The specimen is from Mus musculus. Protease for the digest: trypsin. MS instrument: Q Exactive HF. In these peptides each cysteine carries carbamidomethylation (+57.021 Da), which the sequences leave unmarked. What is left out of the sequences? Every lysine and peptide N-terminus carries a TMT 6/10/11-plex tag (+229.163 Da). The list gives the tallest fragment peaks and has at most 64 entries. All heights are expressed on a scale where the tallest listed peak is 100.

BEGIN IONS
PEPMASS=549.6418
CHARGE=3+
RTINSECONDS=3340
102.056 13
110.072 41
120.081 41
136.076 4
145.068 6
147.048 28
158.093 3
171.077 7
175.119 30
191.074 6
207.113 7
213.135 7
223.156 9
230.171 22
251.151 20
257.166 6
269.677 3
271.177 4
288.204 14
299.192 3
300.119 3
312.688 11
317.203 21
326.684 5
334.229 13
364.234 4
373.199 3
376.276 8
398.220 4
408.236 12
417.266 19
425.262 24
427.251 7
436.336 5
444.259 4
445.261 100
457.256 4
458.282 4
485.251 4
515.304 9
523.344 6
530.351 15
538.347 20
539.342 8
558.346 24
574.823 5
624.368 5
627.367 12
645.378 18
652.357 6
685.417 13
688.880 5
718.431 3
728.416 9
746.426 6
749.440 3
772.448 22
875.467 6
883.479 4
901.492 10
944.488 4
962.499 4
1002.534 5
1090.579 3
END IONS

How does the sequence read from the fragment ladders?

Precursor (3+) at m/z 549.6418: neutral mass 1645.904 Da.

The y series goes from the C-terminus, and its starting value is water plus a proton (19.018):
y1 175.119: +156.101 = R
y2 288.204: +113.085 = L/I
y3 425.262: +137.058 = H
y4 538.347: +113.085 = L/I
y5 685.417: +147.070 = F
y6 772.448: +87.031 = S
y7 901.492: +129.044 = E
y8 1002.534: +101.042 = T
MH+ - last y ion: 644.38 = residues not identified by this step

b series, read from the N-terminus, starting from a proton (1.007):
b1 317.203: +316.196 = S with the terminal +229.16
b2 445.261: +128.058 = Q
b3 558.346: +113.085 = L/I
b4 645.378: +87.032 = S
b5 746.426: +101.048 = T
b6 875.467: +129.041 = E
b7 962.499: +87.032 = S

The matching peptide is SQISTESFLHLR; 1645.899 Da is its calculated mass. The mass differences alone cannot distinguish L from I.

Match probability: 0.99
Peak assignments: 102.056: Imm-E, 110.072: Imm-H, 120.081: Imm-F, 158.093: y1-NH3+, 175.119: y1+, 213.135: y3++, 223.156: internal LH-CO, 230.171: tag ion, 251.151: internal LH, 269.677: y4++, 271.177: y2-NH3+, 288.204: y2+, 317.203: b1+, 364.234: internal LHL, 398.220: internal FLH, 408.236: y3-NH3+, 417.266: a2+, 425.262: y3+, 427.251: b2-H2O+, 445.261: b2+, 485.251: internal SFLH, 530.351: a3+, 538.347: y4+, 558.346: b3+, 627.367: b4-H2O+, 645.378: b4+, 685.417: y5+, 718.431: a5+, 728.416: b5-H2O+, 746.426: b5+, 772.448: y6+, 875.467: b6+, 883.479: y7-H2O+, 901.492: y7+, 944.488: b7-H2O+, 962.499: b7+, 1002.534: y8+